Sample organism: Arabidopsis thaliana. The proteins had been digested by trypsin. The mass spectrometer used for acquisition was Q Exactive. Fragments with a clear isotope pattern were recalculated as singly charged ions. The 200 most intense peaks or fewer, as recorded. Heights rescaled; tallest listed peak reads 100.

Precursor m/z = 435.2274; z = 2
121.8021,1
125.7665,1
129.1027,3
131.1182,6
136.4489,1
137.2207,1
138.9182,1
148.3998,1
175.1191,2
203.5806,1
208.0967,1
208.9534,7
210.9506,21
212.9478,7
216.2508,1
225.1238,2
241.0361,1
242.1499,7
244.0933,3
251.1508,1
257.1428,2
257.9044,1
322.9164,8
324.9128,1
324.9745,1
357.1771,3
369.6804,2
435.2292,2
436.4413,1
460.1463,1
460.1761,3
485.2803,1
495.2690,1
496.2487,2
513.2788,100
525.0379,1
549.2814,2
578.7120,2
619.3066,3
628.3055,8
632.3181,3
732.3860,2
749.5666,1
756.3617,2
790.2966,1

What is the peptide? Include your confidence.
LQDPGPSR - 0.99

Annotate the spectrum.
y5 at 513.28, y6 at 628.31, b2 at 242.15, b3 at 357.18, internal-QD at 244.09, y1 at 175.12, y7-H2O²⁺ at 369.68, y7 at 756.36, parent²⁺ at 435.23, b2-NH3 at 225.12, y5²⁺ at 257.14, y5-NH3 at 496.25, y5-H2O at 495.27

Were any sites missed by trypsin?
Missed cleavages: none.

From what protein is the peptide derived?
Uncharacterized protein (AN1_LOCUS1855, A0A654EBN1), residues 304 to 311; the same sequence is also encoded elsewhere (other genes: 2).

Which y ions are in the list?
y1, y5, y6 and y7.

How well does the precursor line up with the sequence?
The expected m/z is 435.2274, making the error 0.0 ppm.